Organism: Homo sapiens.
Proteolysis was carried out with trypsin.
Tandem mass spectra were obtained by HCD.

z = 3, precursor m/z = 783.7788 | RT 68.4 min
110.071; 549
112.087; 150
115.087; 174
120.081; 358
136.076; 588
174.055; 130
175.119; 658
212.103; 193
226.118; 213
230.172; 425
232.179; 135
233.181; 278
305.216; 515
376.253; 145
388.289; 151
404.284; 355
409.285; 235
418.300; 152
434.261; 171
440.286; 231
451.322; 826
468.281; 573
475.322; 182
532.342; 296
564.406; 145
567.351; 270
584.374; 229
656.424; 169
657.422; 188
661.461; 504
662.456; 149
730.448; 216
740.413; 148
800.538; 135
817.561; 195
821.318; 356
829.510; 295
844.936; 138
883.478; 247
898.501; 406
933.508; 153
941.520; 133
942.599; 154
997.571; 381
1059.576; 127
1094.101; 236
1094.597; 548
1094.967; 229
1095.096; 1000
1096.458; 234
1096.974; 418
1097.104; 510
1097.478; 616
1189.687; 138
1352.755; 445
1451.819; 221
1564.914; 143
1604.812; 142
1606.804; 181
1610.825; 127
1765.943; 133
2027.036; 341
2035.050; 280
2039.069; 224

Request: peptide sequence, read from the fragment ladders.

A neutral mass of 2348.315 Da follows from the precursor at m/z 783.7788 with charge 3+.

Here is the y series, read from the C-terminus and starting from water plus a proton (19.018):
y1 451.322: +432.304 = K(+304.21)
y2 564.406: +113.084 = L/I
y3 661.461: +97.055 = P
y4 817.561: +156.100 = R
y 1189.687: +372.126 = a gap that this step does not resolve
y 1352.755: +163.068 = Y
y 1451.819: +99.064 = V
y 1564.914: +113.095 = L/I
From the last y ion up to MH+: 784.41 = a gap that this step does not resolve

b ladder as read from the N-terminus, with a proton (1.007) as the base:
b1 468.281: +467.274 = Y with the terminal +304.21
b2 567.351: +99.070 = V
b 898.501: +331.150 = a gap that this step does not resolve
b 997.571: +99.070 = V

The complement of y 1564.914 lies 218.06 from b 567.351: a gap that may be A + M(+15.99), or M + S (this step gives no order)

From these steps alone: (tmtpro)-YV[218.06]LVY[372.126]RPLK(tmtpro). L = Leu or Ile.

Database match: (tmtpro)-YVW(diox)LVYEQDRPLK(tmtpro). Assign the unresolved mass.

218.06 = W(diox) (calculated 218.069)
372.126 = EQD (calculated 372.128)
Whole peptide: calculated 2348.303 Da, measured 2348.315.

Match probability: 90%
Peak assignments: 451.322 y1, 564.406 y2, 661.461 y3, 817.561 y4, 409.285 y4(2+), 1189.687 y7, 1352.755 y8, 1451.819 y9, 1564.914 y10, 941.520 y12(2+), 468.281 b1, 567.351 b2, 898.501 b4, 997.571 b5, 844.936 b10(2+), 800.538 y4-NH3, 1765.943 y11-NH3, 883.478 y11-NH3(2+), 440.286 a1, 112.087 imm(R-NH3), 136.076 imm(Y), 305.216 whole tag